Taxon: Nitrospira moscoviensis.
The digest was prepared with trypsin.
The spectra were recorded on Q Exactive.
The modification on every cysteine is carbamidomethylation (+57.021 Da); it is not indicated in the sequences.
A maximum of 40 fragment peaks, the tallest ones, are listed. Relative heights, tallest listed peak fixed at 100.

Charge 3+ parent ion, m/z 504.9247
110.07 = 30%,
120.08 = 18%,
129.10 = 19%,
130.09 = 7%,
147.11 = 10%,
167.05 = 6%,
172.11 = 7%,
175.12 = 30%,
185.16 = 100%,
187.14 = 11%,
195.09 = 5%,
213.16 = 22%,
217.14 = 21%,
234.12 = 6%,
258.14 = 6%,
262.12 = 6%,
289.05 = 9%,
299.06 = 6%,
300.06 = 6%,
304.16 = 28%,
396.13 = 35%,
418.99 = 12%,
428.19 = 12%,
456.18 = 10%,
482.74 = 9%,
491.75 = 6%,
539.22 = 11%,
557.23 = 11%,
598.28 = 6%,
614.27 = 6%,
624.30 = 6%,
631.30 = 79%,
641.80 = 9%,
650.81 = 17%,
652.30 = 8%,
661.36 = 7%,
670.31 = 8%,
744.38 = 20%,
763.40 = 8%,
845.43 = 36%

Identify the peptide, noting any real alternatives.
LVSSSGHTIPTEER - high, 99%

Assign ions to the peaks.
imm. H 110.07; y1 175.12; a2 185.16; GH internal 195.09; b2 213.16; y2 304.16; y8-H2O++ 482.74; y8++ 491.75; y11-H2O++ 598.28; y5-NH3 614.27; y5 631.30; y12-H2O++ 641.80; y12++ 650.81; y6 744.38; y7 845.43

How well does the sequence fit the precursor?
Error -3.8 ppm vs. calculated m/z 504.9266.

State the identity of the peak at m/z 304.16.
The peak at m/z 304.16 belongs to y2, i.e. the last 2 residues (ER), charge 1+.

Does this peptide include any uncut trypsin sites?
Zero.

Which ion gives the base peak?
m/z 185.16, ion a2, the first 2 residues (LV), charge 1+, minus CO.